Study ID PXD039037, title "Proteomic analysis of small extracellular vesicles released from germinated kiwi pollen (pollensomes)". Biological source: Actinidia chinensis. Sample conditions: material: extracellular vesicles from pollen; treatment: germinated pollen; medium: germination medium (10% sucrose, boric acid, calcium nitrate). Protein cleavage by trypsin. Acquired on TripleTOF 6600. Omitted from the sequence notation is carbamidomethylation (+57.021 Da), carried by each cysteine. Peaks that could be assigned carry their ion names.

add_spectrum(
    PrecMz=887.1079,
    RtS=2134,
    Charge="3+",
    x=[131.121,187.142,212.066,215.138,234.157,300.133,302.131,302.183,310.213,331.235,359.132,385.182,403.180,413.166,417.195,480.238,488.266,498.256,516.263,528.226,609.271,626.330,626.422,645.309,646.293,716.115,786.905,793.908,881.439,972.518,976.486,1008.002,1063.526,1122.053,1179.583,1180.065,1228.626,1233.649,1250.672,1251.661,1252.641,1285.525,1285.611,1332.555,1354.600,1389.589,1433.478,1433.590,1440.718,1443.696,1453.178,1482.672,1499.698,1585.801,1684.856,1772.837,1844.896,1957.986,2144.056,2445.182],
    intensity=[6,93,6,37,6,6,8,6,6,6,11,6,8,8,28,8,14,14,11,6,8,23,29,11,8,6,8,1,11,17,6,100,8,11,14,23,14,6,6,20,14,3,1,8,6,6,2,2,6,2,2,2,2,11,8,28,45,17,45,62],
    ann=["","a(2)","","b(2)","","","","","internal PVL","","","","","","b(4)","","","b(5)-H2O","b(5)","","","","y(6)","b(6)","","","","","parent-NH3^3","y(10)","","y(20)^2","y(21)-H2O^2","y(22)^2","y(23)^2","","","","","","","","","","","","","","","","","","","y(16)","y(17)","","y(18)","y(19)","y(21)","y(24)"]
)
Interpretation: TLSDVEGLCVSFAGNHGSSDPVLAVK (prob. 90%)
PTMs: only the fixed ones | Molecular formula: C114H183N31O40S | Share of listed intensity explained: 65% | Bond coverage: 11 of 25 | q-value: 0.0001 | Source protein: Galactokinase (CEY00_Acc33054, A0A2R6P485) | Order not shown by the fragments: T1-L2, S11-H16, G17-D20, P21-K26